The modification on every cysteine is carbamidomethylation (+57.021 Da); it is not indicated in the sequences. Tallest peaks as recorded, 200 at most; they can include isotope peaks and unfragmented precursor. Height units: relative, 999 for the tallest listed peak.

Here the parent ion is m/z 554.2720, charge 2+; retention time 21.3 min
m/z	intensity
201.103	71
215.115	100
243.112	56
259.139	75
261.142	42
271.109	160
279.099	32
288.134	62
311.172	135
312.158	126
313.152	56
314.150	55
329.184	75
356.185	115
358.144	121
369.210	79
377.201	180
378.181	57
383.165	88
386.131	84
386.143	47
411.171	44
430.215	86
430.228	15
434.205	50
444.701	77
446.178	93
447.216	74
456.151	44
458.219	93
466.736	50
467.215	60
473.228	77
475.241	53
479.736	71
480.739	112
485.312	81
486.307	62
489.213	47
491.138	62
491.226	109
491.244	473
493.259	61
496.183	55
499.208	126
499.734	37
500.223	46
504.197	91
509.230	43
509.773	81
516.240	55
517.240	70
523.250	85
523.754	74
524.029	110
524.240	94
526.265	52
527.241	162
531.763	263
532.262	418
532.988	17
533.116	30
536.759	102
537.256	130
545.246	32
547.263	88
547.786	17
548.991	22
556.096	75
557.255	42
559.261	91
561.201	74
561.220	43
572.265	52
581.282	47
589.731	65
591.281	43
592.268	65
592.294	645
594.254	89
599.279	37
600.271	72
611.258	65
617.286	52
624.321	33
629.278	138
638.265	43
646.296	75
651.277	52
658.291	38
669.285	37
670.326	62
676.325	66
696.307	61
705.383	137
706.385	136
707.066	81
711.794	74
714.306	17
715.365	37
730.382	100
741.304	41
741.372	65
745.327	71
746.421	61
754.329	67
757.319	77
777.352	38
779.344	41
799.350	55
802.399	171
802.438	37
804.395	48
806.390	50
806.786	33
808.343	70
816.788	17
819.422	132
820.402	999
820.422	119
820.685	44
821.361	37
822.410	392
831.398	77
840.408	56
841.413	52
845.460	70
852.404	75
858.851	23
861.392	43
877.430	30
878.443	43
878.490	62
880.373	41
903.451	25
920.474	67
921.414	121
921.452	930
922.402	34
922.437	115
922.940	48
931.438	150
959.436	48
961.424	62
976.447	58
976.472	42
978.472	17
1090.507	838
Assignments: 377.201 = y3 +TEK | 491.244 = y4 +N | 592.294 = y5 +T | 705.383 = y6 +L | 820.402 = y7 +N(+0.98) | 921.452 = y8 +T | 288.134 = b2 +WT | 516.240 = b4 +N(+0.98)L | 617.286 = b5 +T | 961.424 = b8 +NTE | 473.228 = y4-H2O | 802.399 = y7-H2O | 903.451 = y8-H2O | 386.131 = b3-NH3 | 599.279 = b5-H2O | 600.271 = b5-NH3 | 714.306 = b6-NH3 | 430.228 = int LTNT
Possible peptides: {"WTN(+0.98)LTNTEK": "firm, 99%"}
Precursor mass error: +4.5 ppm
Explained intensity: 28%
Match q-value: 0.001
Organism: Caulobacter vibrioides
Precursor neutral mass: 1106.529 Da

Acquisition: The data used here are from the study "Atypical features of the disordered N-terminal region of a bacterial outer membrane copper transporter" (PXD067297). The sample comes from Caulobacter vibrioides NA1000. The proteins were cleaved with trypsin. Spectra were acquired on timsTOF Pro.